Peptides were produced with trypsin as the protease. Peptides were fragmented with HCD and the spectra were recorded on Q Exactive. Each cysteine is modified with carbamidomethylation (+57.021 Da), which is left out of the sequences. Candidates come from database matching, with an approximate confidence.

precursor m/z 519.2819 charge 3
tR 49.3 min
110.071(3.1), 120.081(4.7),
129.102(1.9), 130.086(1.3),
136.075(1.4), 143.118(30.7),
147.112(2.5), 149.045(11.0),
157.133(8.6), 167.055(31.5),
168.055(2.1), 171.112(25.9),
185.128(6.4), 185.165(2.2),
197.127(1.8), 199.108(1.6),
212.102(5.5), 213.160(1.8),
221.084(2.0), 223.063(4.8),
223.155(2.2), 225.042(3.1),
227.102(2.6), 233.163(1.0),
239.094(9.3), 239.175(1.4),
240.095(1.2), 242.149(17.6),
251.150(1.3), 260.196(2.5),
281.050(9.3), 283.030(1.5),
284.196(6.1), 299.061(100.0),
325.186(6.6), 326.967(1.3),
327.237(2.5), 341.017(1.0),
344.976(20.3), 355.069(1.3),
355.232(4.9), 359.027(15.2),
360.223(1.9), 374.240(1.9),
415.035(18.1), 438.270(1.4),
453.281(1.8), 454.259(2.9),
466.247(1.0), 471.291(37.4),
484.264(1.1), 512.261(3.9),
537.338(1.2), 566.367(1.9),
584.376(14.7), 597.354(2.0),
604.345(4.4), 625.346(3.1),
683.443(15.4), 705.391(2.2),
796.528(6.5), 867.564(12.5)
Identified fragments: y1 +K (147.112); y4 +GGV (360.223); y6 +PF (604.345); y7 +T (705.391); y9++ +PE (466.247); b2 +HI (251.150); b5 +GFG (512.261); b6 +L (625.346); y1-H2O (129.102); y1-NH3 (130.086); a2 (223.155); a5 (484.264); imm. H (110.071); imm. F (120.081)
Candidates: {"HIGFGLPETPFGGVK": "90%"}
Theoretical neutral mass: 1554.8195 Da
Share of listed intensity explained: 7%
Backbone bonds with an ion: 7 of 14
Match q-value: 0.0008
Neutral mass: 1554.824 Da
Specificity: one end was not made by the enzyme